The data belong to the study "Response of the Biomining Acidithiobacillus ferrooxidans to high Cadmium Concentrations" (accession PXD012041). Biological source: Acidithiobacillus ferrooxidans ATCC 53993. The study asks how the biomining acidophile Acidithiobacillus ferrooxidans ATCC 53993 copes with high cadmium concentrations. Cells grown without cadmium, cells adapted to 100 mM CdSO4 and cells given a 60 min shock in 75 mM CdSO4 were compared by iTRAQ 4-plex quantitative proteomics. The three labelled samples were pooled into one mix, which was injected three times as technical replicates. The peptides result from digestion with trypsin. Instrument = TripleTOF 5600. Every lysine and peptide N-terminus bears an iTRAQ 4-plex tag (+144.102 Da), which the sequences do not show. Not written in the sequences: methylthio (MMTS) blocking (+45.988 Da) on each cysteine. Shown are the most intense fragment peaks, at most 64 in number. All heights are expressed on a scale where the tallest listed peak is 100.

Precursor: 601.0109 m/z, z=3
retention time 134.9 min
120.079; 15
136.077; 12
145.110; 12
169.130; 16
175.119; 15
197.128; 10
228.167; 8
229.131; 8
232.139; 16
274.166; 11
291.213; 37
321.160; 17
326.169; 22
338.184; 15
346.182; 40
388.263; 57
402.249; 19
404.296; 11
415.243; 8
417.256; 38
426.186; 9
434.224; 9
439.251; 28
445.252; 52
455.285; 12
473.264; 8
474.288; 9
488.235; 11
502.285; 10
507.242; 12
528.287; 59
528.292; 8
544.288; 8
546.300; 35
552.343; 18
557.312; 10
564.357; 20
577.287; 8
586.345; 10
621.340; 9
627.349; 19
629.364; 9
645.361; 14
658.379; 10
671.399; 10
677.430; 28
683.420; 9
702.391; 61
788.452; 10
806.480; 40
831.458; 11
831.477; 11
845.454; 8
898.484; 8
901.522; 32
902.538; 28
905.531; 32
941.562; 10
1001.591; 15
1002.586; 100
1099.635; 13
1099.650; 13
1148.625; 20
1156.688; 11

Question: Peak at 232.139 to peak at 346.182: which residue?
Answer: The interval measures 114.043 and matches asparagine (N), residue mass 114.043.

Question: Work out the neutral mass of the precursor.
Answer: Computed: 1800.011 Da. Method: (m/z − 1.00728) × 3.

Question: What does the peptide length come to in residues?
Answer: 15 residues.

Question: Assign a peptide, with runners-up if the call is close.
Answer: SNVTVGPPVELLIYR 99%

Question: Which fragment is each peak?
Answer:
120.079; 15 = none
136.077; 12 = imm. Y
145.110; 12 = tag ion
169.130; 16 = none
175.119; 15 = y1
197.128; 10 = int(PV)
228.167; 8 = none
229.131; 8 = none
232.139; 16 = b1
274.166; 11 = y4-NH3^2+
291.213; 37 = none
321.160; 17 = y2-NH3
326.169; 22 = int(PVE)
338.184; 15 = y2
346.182; 40 = b2
388.263; 57 = none
402.249; 19 = none
404.296; 11 = none
415.243; 8 = none
417.256; 38 = a3
426.186; 9 = none
434.224; 9 = none
439.251; 28 = none
445.252; 52 = b3
455.285; 12 = int(VELL)
473.264; 8 = none
474.288; 9 = none
488.235; 11 = none
502.285; 10 = none
507.242; 12 = none
528.287; 59 = none
528.292; 8 = b4-H2O
544.288; 8 = none
546.300; 35 = b4
552.343; 18 = none
557.312; 10 = none
564.357; 20 = y4
577.287; 8 = none
586.345; 10 = none
621.340; 9 = none
627.349; 19 = b5-H2O
629.364; 9 = none
645.361; 14 = b5
658.379; 10 = none
671.399; 10 = none
677.430; 28 = y5
683.420; 9 = none
702.391; 61 = b6
788.452; 10 = y6-H2O
806.480; 40 = y6
831.458; 11 = none
831.477; 11 = none
845.454; 8 = none
898.484; 8 = none
901.522; 32 = none
902.538; 28 = none
905.531; 32 = y7
941.562; 10 = none
1001.591; 15 = none
1002.586; 100 = y8
1099.635; 13 = none
1099.650; 13 = y9
1148.625; 20 = none
1156.688; 11 = y10

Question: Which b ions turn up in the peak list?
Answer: b1, b2, b3, b4, b5 and b6.